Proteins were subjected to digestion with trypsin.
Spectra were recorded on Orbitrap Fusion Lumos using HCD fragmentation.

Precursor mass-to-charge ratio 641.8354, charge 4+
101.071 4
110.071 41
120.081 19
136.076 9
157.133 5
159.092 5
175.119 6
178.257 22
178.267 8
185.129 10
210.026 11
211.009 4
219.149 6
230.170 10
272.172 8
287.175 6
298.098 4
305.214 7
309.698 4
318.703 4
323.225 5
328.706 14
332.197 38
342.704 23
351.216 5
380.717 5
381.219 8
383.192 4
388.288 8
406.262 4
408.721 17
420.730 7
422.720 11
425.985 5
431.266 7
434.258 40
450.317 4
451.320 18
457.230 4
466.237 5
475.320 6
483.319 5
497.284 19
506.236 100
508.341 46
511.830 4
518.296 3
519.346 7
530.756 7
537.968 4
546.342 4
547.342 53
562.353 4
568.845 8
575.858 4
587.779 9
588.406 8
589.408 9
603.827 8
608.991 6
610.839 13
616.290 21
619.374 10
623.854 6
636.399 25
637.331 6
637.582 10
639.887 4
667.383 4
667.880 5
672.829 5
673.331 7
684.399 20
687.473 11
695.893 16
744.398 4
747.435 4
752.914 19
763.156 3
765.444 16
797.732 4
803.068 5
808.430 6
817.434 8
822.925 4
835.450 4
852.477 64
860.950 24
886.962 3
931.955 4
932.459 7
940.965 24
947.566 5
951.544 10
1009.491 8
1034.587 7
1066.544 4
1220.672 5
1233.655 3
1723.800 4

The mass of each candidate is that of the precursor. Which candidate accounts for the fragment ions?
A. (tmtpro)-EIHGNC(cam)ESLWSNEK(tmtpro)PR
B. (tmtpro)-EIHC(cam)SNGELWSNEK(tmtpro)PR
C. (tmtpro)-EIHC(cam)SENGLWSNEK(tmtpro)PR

(tmtpro)-EIHC(cam)SENGLWSNEK(tmtpro)PR, labeled C. Compare the matched b and y ions: 16 for A, 20 for B and 24 for C.

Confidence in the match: high
What each peak is:
immonium H 110.071
immonium W 159.092
y1 175.119
y2 272.172
intact tag 305.214
b3^2+ 342.704
a1 406.262
b4^2+ 422.720
b1 434.258
b5-H2O^2+ 457.230
b5^2+ 466.237
a2 519.346
b6^2+ 530.756
b2 547.342
b7^2+ 587.779
y7^2+ 610.839
b8^2+ 616.290
precursor-H2O^4+ 637.331
precursor-NH3^4+ 637.582
y8^2+ 667.383
y8^2+ 13C 667.880
b9^2+ 672.829
y14^3+ 673.331
b3 684.399
y9^2+ 695.893
y10-NH3^2+ 744.398
y10^2+ 752.914
y11-H2O^2+ 808.430
y11^2+ 817.434
y12^2+ 860.950
y13-H2O^2+ 931.955
y13-NH3^2+ 932.459
y13^2+ 940.965
y5 947.566
y14^2+ 1009.491
y6 1034.587
y7 1220.672